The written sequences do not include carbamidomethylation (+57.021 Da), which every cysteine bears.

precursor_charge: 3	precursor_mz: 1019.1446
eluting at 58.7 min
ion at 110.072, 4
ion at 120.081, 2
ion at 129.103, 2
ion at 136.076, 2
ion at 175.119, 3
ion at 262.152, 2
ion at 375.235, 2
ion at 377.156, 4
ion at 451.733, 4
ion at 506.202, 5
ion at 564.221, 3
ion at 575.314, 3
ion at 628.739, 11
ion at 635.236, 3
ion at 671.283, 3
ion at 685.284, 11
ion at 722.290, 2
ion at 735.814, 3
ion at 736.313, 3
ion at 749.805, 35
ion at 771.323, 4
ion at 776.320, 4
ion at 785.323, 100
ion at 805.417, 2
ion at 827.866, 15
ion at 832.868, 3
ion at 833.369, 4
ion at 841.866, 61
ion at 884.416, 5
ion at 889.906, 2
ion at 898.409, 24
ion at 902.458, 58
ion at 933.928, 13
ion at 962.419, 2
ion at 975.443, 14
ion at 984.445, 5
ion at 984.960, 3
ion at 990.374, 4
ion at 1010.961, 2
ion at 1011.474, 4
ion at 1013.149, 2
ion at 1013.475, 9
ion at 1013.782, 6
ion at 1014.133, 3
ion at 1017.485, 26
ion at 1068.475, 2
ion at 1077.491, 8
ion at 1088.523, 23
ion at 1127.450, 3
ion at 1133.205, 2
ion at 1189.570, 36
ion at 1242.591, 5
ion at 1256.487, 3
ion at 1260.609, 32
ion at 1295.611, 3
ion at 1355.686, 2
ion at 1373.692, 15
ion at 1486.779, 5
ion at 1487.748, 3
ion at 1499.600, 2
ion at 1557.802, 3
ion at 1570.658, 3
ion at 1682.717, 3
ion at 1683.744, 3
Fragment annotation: 175.119 [y_1 +R] | 262.152 [y_2 +S] | 375.235 [y_3 +I] | 575.314 [y_5 +AE] | 902.458 [y_8 +PTE] | 451.733 [y_8²⁺] | 1017.485 [y_9 +D] | 1088.523 [y_10 +A] | 1189.570 [y_11 +T] | 1260.609 [y_12 +A] | 1373.692 [y_13 +L] | 1486.779 [y_14 +L] | 1557.802 [y_15 +A] | 377.156 [b_3 +[-17.0265]-QQH] | 506.202 [b_4 +E] | 635.236 [b_5 +E] | 990.374 [b_8 +SMH] | 564.221 [b_9²⁺ +H] | 1256.487 [b_10 +E] | 628.739 [b_10²⁺] | 685.284 [b_11²⁺ +L] | 749.805 [b_12²⁺ +E] | 785.323 [b_13²⁺ +A] | 1682.717 [b_14 +L] | 841.866 [b_14²⁺] | 898.409 [b_15²⁺ +L] | 933.928 [b_16²⁺ +A] | 984.445 [b_17²⁺ +T] | 1077.491 [b_19²⁺ +AD] | 1242.591 [y_12-H2O] | 1355.686 [y_13-H2O] | 776.320 [b_13-H2O²⁺] | 832.868 [b_14-H2O²⁺] | 975.443 [b_17-H2O²⁺] | 1010.961 [b_18-H2O²⁺] | 1068.475 [b_19-H2O²⁺] | 1013.475 [precursor-NH3³⁺] | 110.072 [imm. H] | 833.369 [b_14-H2O²⁺+i]
Call: [-17.0265]-QQHEESMHHELEALLATADPTEAEISR (99%)
Mods: cyclisation to pyroglutamate on the N-terminus
Molecular formula: C128H199N37O48S
Calculated monoisotopic mass: 3054.3989 Da
Matched intensity: 87%
Cleavages seen: 19 of 26
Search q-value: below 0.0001
Measured neutral mass: 3054.412 Da
Stretches of unproven order: Q1-H3, S6-H8, P20-E22, A23-E24

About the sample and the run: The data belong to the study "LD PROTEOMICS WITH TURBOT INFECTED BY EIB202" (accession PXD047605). Species sampled: Scophthalmus maximus. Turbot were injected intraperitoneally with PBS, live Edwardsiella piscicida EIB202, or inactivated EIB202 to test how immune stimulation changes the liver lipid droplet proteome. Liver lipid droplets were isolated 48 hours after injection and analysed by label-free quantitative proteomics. The sample: material: liver lipid droplets; time: 48 hours post-injection; treatment: PBS injection (control). Enzymatic digestion was performed using trypsin. Instrument used: Q Exactive HF. Fragmentation used: HCD.